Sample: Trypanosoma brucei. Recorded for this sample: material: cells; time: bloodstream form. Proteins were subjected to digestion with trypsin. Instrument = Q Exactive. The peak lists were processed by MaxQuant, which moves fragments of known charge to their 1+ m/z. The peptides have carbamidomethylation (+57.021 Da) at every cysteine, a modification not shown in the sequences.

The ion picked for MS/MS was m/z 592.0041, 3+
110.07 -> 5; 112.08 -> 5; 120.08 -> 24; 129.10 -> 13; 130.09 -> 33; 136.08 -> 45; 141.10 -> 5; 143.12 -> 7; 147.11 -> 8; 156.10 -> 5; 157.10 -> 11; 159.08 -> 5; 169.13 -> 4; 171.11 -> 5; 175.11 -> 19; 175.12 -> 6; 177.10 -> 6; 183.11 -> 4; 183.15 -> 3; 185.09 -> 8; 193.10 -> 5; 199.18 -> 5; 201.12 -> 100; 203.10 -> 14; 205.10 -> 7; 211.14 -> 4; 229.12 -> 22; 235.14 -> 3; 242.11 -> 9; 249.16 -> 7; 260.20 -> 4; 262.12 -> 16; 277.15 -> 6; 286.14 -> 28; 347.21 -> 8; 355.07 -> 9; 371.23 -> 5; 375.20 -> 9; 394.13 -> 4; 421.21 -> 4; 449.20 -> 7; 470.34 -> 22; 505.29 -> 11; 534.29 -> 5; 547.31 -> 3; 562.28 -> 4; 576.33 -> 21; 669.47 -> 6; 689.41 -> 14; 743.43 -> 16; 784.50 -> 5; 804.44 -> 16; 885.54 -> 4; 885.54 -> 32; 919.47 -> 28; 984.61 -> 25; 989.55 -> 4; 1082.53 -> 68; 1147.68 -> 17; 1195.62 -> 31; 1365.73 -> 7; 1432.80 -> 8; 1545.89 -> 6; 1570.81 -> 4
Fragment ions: [(147.11, "y1"), (260.20, "y2"), (470.34, "y4"), (784.50, "y7"), (885.54, "y8"), (984.61, "y9"), (1147.68, "y10"), (1432.80, "y13"), (1545.89, "y14"), (229.12, "b2"), (129.10, "y1-H2O"), (130.09, "y1-NH3"), (201.12, "a2"), (286.14, "int(LGD)"), (449.20, "int(GDLY)"), (136.08, "imm(Y)")]
Possible identities: {"DILGDLYVTDAKPLLK": "99%"}
Mods: none; Elemental formula: C82H136N18O25; Theoretical neutral mass: 1772.9924 Da; Precursor error: -1.1 ppm; Matched intensity: 44%; Source protein: Fatty acid desaturase, putative (10C8.340, Q587G0); Protein positions: 370-385; Taxon: Trypanosoma brucei; Precursor neutral mass: 1772.990 Da; Order not shown by the fragments: D1-I2, G4-L6, D10-K12, P13-L14